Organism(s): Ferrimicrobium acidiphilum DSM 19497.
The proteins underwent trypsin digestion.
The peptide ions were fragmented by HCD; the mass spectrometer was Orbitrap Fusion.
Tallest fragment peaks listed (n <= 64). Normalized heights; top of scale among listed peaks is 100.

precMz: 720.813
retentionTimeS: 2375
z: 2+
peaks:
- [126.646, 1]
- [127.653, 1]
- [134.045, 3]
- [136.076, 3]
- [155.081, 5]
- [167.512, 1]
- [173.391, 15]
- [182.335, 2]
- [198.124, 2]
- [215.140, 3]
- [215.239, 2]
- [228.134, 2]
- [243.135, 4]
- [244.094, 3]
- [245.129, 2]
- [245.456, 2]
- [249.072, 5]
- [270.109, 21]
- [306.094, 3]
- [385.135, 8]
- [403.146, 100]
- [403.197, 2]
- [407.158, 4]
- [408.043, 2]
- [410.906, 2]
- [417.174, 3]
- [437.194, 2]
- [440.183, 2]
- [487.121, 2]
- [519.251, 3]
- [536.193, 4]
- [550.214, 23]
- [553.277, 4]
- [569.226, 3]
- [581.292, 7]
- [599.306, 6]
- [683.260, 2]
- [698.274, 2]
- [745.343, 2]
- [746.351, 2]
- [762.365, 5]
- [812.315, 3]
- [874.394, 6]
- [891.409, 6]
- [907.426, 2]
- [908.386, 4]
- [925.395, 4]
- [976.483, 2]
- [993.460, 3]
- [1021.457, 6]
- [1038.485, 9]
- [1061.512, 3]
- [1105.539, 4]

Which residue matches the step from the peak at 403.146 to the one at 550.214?
A residue mass of 147.068, that of phenylalanine (F), matches the observed gap of 147.068.

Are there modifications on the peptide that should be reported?
No, none to report.

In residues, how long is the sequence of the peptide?
12 residues.

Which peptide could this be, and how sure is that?
ELLNEYEFPGDD (99%)

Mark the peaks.
134.045: y1
249.072: y2
306.094: y3
403.146: y4
550.214: y5
243.135: b2
599.306: b5
762.365: b6
891.409: b7
1038.485: b8
385.135: y4-H2O
581.292: b5-H2O
745.343: b6-NH3
1021.457: b8-NH3
215.140: a2
155.081: int. PG
228.134: int. LN
244.094: int. NE
245.129: int. FP
270.109: int. PGD
407.158: int. NEY
417.174: int. FPGD
440.183: int. YEF
569.226: int. EYEF
136.076: imm Y

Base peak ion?
The peak at m/z 403.146 is assigned to y4, which represents the last 4 residues (PGDD), charge 1+.

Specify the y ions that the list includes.
y1, y2, y3, y4 and y5.

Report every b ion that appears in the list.
b2, b5, b6, b7 and b8.